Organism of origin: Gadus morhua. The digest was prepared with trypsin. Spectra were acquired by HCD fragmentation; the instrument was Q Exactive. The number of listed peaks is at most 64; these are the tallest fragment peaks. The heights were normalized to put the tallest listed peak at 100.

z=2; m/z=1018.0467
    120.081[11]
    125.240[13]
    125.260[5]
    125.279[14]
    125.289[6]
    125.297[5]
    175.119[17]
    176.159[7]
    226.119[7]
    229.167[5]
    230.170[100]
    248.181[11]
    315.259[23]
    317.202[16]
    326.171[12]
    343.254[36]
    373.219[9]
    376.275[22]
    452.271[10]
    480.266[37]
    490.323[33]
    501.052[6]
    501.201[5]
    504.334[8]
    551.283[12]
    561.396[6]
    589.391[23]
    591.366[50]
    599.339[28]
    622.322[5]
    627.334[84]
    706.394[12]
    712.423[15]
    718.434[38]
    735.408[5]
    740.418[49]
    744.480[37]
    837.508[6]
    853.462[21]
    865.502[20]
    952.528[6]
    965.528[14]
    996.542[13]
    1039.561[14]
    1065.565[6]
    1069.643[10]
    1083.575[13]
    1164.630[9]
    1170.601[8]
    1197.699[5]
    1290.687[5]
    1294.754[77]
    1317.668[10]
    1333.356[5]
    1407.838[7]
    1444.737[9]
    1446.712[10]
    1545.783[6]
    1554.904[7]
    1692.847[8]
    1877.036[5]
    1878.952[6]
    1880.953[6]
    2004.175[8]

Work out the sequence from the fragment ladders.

Precursor neutral mass is 2034.079 Da (m/z 1018.0467, charge state 2+).

y series, C-terminal end first, starting from the mass of water plus a proton (19.018):
y1 376.275: +357.257 = K(+229.16)
y2 504.334: +128.059 = Q
y3 591.366: +87.032 = S
y4 706.394: +115.028 = D
y5 853.462: +147.068 = F
y6 952.528: +99.066 = V
y7 1039.561: +87.033 = S
y8 1170.601: +131.040 = M
y9 1317.668: +147.067 = F
y10 1446.712: +129.044 = E
y11 1545.783: +99.071 = V
y12 1692.847: +147.064 = F
Last y ion to whole peptide (MH+): 342.24 = L/I with the terminal +229.16

The b series goes from the N-terminus, and its starting value is a proton (1.007):
b1 343.254: +342.247 = L/I with the terminal +229.16
b2 490.323: +147.069 = F
b3 589.391: +99.068 = V
b4 718.434: +129.043 = E
b5 865.502: +147.068 = F
b6 996.542: +131.040 = M
b7 1083.575: +87.033 = S
b? 1444.737: +361.162 = a gap, left open
MH+ - H2O - last b ion: 572.34 = a gap, left open

Peptide matched to the spectrum: [TMT6plex]-IFVEFMSVFDSQK[TMT6plex], computed mass 2034.090 Da. Caveat: nothing in these steps tells L from I.

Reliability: 0.90
Interpreted peaks:
376.275: y1
504.334: y2
591.366: y3
706.394: y4
853.462: y5
952.528: y6
1039.561: y7
1170.601: y8
1317.668: y9
1446.712: y10
1545.783: y11
1692.847: y12
343.254: b1
490.323: b2
589.391: b3
718.434: b4
865.502: b5
996.542: b6
1083.575: b7
1444.737: b10
1065.565: b7-H2O
1164.630: b8-H2O
315.259: a1
561.396: a3
837.508: a5
120.081: immonium F
230.170: cleaved tag
Probable second peptide in the scan: [TMT6plex]-SYFIPGAPLDIMVLLR (2+, m/z 1017.59): y1 175.119, b2 480.266, b3 627.334, b4 740.418, y6 744.480, b7 965.528, y9 1069.643, y11 1197.699, b10 1290.687, y12 1294.754, y13 1407.838, y14 1554.904